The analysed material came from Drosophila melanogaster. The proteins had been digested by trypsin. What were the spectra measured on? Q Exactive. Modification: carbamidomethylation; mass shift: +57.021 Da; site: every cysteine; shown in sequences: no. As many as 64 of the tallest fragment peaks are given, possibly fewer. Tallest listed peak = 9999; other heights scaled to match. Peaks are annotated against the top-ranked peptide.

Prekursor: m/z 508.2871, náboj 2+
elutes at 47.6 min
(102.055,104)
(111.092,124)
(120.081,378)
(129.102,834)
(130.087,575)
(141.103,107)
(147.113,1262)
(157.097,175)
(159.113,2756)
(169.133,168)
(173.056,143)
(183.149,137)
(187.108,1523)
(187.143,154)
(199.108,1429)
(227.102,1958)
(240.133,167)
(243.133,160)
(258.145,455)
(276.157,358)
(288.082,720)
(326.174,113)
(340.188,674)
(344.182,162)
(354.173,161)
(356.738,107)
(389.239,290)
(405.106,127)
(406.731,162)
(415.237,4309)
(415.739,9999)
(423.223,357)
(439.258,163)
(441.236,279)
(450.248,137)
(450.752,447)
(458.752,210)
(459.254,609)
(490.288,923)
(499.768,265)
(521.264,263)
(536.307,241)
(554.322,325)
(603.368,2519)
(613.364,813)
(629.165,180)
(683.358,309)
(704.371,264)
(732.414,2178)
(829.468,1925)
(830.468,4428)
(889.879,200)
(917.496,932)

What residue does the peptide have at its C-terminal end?
Lysine (K).

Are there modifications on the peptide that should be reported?
No, none.

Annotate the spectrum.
{"y1 +K": 147.113, "y2 +E": 276.157, "y3 +L": 389.239, "y4 +T": 490.288, "y5 +L": 603.368, "y6 +E": 732.414, "y7 +P": 829.468, "y7(2+)": 415.237, "y8(2+) +S": 458.752, "b2 +VS": 187.108, "y1-H2O": 129.102, "y1-NH3": 130.087, "y2-H2O": 258.145, "a2": 159.113, "p-NH3(2+)": 499.768, "internal PE-CO": 199.108, "internal PE": 227.102, "internal EL": 243.133, "internal PEL": 340.188, "internal ELT": 344.182, "internal PELT": 441.236, "internal PELTL": 554.322, "internal PELTLE": 683.358, "imm(E)": 102.055}

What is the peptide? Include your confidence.
VSPELTLEK (confident)

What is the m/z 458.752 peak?
What appears at m/z 458.752 is y8(2+), namely the last 8 residues (SPELTLEK), charge 2+.

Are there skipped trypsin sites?
Missed sites: 0.

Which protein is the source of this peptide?
Dynein axonemal heavy chain 7 (Dhc36C, A0A6H2EJG3), residues 856 to 864.